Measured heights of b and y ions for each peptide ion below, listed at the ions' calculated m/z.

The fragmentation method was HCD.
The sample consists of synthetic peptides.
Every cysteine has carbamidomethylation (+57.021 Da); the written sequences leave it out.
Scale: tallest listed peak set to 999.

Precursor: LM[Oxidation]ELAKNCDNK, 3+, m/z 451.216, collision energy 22
```text
  650.256(48) [y5]
  619.779(619) [y10++]
  546.261(999) [y9++]
  481.740(95) [y8++]
  425.198(48) [y7++]
  390.169(48) [b3]
  261.156(285) [y2]
  261.127(95) [b2]
```

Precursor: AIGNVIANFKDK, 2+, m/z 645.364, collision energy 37
```text
  1105.600(509) [y10]
  1048.579(70) [y9]
  934.536(200) [y8]
  835.467(999) [y7]
  722.383(939) [y6]
  651.346(420) [y5]
  553.304(20) [y10++]
  537.303(410) [y4]
  467.771(20) [y8++]
  455.261(260) [b5]
  418.237(170) [y7++]
  390.235(360) [y3]
  356.193(210) [b4]
  262.140(310) [y2]
  242.150(190) [b3]
  185.128(709) [b2]
  147.113(160) [y1]
```

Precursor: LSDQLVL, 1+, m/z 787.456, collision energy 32
```text
  656.361(110) [b6]
  557.293(430) [b5]
  444.209(999) [b4]
  316.150(130) [b3]
  231.170(20) [y2]
  201.123(190) [b2]
```

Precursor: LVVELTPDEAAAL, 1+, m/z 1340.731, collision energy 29
```text
  1209.636(40) [b12]
  1138.599(60) [b11]
  1067.562(70) [b10]
  996.525(40) [b9]
  900.467(20) [y9]
  867.482(20) [b8]
  787.383(190) [y8]
  752.455(20) [b7]
  686.336(999) [y7]
  655.403(390) [b6]
  554.355(260) [b5]
  474.256(20) [y5]
  441.271(380) [b4]
  312.228(120) [b3]
  213.160(140) [b2]
```

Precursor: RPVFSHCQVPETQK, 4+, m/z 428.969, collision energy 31
```text
  884.420(100) [b7]
  724.389(559) [b6]
  602.314(999) [y5]
  587.330(380) [b5]
  556.277(100) [b9++]
  506.743(919) [b8++]
  505.262(190) [y4]
  500.298(120) [b4]
  442.713(569) [b7++]
  376.219(360) [y3]
  362.698(240) [b6++]
  353.230(350) [b3]
  301.661(340) [y5++]
  275.171(80) [y2]
  254.161(230) [b2]
  147.113(120) [y1]
```

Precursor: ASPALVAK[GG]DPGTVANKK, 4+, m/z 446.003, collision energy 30
```text
  1242.680(30) [y11]
  929.505(180) [y9]
  814.478(769) [y8]
  763.438(170) [y14++]
  727.920(180) [y13++]
  717.425(220) [y7]
  671.378(270) [y12++]
  660.404(170) [y6]
  621.844(410) [y11++]
  586.325(150) [y10++]
  559.356(240) [y5]
  541.646(130) [y15+++]
  539.319(40) [b6]
  532.790(30) [b10++]
  465.256(100) [y9++]
  460.288(440) [y4]
  447.921(20) [y12+++]
  440.250(80) [b5]
  414.898(20) [y11+++]
  407.743(999) [y8++]
  389.251(130) [y3]
  330.706(30) [y6++]
  327.166(80) [b4]
  280.182(80) [y5++]
  275.208(60) [y2]
  272.164(20) [y8+++]
  256.129(120) [b3]
  230.648(20) [y4++]
  159.076(490) [b2]
  147.113(110) [y1]
```

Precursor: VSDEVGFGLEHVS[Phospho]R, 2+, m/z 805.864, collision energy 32
```text
  1081.483(300) [y9]
  877.393(210) [y7]
  431.177(999) [b4]
  302.135(460) [b3]
  187.108(180) [b2]
  175.119(230) [y1]
```

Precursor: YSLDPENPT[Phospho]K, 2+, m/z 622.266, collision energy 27
```text
  1080.461(300) [y9]
  993.429(350) [y8]
  880.345(509) [y7]
  765.318(999) [y6]
  539.223(70) [y4]
  479.214(390) [b4]
  425.180(90) [y3]
  383.163(150) [y6++]
  364.187(90) [b3]
  251.103(749) [b2]
  147.113(140) [y1]
```